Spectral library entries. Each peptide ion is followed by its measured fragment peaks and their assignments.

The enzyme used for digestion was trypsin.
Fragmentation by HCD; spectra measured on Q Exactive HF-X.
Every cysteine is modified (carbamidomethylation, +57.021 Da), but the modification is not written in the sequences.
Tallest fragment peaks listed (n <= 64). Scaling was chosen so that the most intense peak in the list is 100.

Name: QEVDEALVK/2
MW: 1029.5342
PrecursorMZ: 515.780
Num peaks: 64
101.0727 10 a1
102.0566 7 imm. E
104.0546 7
110.0734 7
123.0572 17
129.1040 46 y1-H2O
130.0882 20 y1-NH3
132.0788 7
136.0775 18
141.0680 10
147.1148 38 y1
158.0946 13
159.0786 22
175.1214 100
183.1155 8
185.1310 12
185.1675 13
187.0739 36
195.0787 8
199.1834 7
200.1420 7
201.1259 7
213.0900 7
213.1623 13
217.1400 27
218.1534 18
229.1209 7
230.1168 7 a2
235.1218 10
241.0853 8 b2-NH3
242.1530 23
245.1361 8
246.1846 18 y2
269.1283 14
271.1808 11
272.1667 7
286.1436 13
287.1393 33
288.2064 7
300.1599 8
314.1840 11
316.1190 9 internal DEA
317.2228 10
342.2066 7
430.3075 8 y4
498.3121 22
499.2944 24
503.2889 37
506.7766 38 p-H2O++
543.3336 16
559.3550 9 y5
602.3601 38
654.2803 12 b6-H2O
657.3780 11
674.3804 29 y6
685.4055 7
713.3936 22
730.4183 21
767.3685 12 b7-H2O
773.4524 17 y7
786.4202 18
787.4380 8
789.4301 8
843.5045 10
Reliability: secure, 99%

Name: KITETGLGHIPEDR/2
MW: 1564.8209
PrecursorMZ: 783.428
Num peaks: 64
101.1092 3 a1
129.1042 48
147.1149 4
175.1214 39 y1
185.1311 4
197.1686 5
242.1900 6 b2
258.1116 5
260.2032 4
290.1495 26 y2
300.9512 8
333.1804 3
343.2387 7 b3
345.1470 4
385.0927 12
417.2496 3
453.2149 15
472.2852 7 b4
502.2582 3
516.2480 100 y4
524.2546 21
547.7913 7 y10++
569.8004 3
573.3353 8 b5
612.3242 6
629.3333 17 y5
630.3474 5 b6
637.3423 4
653.8365 4 y12-H2O++
662.8361 36 y12++
715.4473 4 a7
717.4444 3
719.3602 13
719.8841 7
740.3765 4
743.4361 9 b7
753.4124 3
765.4099 6
765.9255 4
766.4045 25 y6
767.3981 3
774.4249 27 p-H2O++
774.9225 43 p-NH3++
800.4677 6 b8
809.4319 6
823.4165 34 y7
917.5118 4
920.4473 5
936.5119 8 y8
937.5203 17 b9
991.4867 3
993.5224 27 y9
1022.6171 7 a10
1032.6001 6 b10-H2O
1050.6082 46 b10
1094.5720 24 y10
1106.5065 9
1181.5514 5
1205.5752 3
1223.6199 15 y11
1276.7106 6 b12
1324.6619 28 y12
1391.7305 10 b13
1437.7620 5 y13
Reliability: secure, 99%

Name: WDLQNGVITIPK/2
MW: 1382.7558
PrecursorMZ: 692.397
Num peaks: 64
101.0727 5 imm. Q
102.0564 5
120.0825 12
129.1040 12 y1-H2O
130.0668 10
136.0775 8
143.1194 4
147.1146 11 y1
157.1357 6
159.0937 32 imm. W
169.1356 16
170.0623 9
171.1149 4
175.1211 4
183.1156 5
185.1311 7
197.1308 9
201.1257 8
202.0883 5
215.1416 10
217.1394 33
226.1214 5
226.1578 9 y2-H2O
229.1214 5
242.1528 7
243.1377 4
244.1687 74 y2
245.1350 34
251.1055 5
256.1683 7
261.0941 8
261.1599 4
265.1214 6
271.1443 4 internal NGV
285.0906 18
300.9422 6
302.1174 32 b2
357.2546 7 y3
360.1613 7
374.1792 49
398.1749 7
415.2025 8 b3
445.2556 5
456.2755 15
458.3055 8 y4
467.2667 6
473.2493 6
526.2372 4 b4-NH3
529.3530 9
571.3912 7 y5
580.3552 5
697.3018 5 b6-NH3
715.4210 9
727.4846 6 y7
814.4952 4
841.5273 13 y8
911.5427 100
952.5637 6 y9-NH3
969.5923 7 y9
1010.6210 7
1028.4998 5
1082.6709 8 y10
1139.6592 12
1197.6982 6 y11
Reliability: secure, 99%

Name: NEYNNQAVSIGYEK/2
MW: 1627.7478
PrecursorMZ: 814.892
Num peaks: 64
102.0565 7 imm. E
129.1040 9 y1-H2O
130.0882 5 y1-NH3
136.0775 45 imm. Y
147.1150 16 y1
173.1310 5 internal SI-CO
181.0637 4
185.0583 5
199.0737 11
201.1260 4 internal SI
216.1009 38 a2
226.0850 21 b2-H2O
229.0971 5 internal NN
240.1380 4
243.1120 4 internal NQ
244.0960 86 b2
258.1479 14 y2-H2O
275.1067 5
276.1589 17 y2
278.1170 10 internal YN
300.9107 4
300.9562 4
357.1571 4 internal NNQ
371.1607 4
389.1531 6 b3-H2O
390.1391 5 b3-NH3
392.1620 5 internal YNN
407.1611 37 b3
439.2242 13 y3
486.1705 5
496.2465 72 y4
503.1949 6 b4-H2O
520.2261 4
521.2076 7 b4
609.3323 23 y5
618.2281 5 b5-NH3
635.2468 8 b5
686.3498 4
686.8455 5
696.3654 100 y6
729.2506 8
746.2785 8 b6-NH3
763.3093 6 b6
795.4351 44 y7
797.3993 10
800.3073 5
806.3837 9 p-NH3++
806.8997 4
817.3218 11 b7-NH3
834.3424 6 b7
866.4725 57 y8
899.3723 4
916.3952 5 b8-NH3
918.5076 4
977.5098 11 y9-NH3
994.5349 18 y9
1091.5522 4 y10-NH3
1108.5770 28 y10
1123.5797 8
1205.5981 9 y11-NH3
1222.6228 37 y11
1233.5975 4
1368.6520 6 y12-NH3
1385.6896 19 y12
Reliability: secure, 99%